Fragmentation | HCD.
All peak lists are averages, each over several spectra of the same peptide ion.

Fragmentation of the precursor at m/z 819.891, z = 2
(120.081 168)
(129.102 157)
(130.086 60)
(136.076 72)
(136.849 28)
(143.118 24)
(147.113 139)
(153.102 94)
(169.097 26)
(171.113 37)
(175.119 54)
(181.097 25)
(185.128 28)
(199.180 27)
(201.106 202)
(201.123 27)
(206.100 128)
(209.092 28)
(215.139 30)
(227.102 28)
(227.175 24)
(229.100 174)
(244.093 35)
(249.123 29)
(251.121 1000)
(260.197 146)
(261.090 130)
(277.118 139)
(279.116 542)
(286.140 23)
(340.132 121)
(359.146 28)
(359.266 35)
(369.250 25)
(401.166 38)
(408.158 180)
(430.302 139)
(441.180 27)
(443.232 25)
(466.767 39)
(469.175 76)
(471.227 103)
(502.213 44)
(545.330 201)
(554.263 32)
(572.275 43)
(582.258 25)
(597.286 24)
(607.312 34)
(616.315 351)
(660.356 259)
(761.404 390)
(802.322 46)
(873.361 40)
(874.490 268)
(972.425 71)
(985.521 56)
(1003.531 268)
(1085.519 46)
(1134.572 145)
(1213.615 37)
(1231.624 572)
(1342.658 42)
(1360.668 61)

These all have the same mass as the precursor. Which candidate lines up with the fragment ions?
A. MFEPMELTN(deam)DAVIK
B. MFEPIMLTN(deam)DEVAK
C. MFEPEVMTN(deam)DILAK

It is A, MFEPMELTN(deam)DAVIK. Matched b and y ions stand at 15 for A, 7 for B and 7 for C.

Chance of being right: 99%
Assignments: 120.08: imm F | 129.10: y1-H2O | 130.09: y1-NH3 | 143.12: int. AV-CO | 147.11: y1 | 171.11: int. AV | 201.11: int. PM-CO | 209.09: int. EP-H2O | 215.14: int. LT | 227.10: int. EP | 229.10: int. PM | 249.12: int. FE-CO | 251.12: a2 | 260.20: y2 | 261.09: int. ME | 277.12: int. FE | 279.12: b2 | 286.14: int. DAV | 359.27: y3 | 401.17: int. N(deam)DAV | 408.16: b3 | 430.30: y4 | 471.23: int. PMEL | 545.33: y5 | 572.28: int. PMELT | 607.31: y11-H2O²⁺ | 616.32: y11²⁺ | 660.36: y6 | 761.40: y7 | 874.49: y8 | 985.52: y9-H2O | 1003.53: y9 | 1134.57: y10 | 1213.62: y11-H2O | 1231.62: y11 | 1342.66: y12-H2O | 1360.67: y12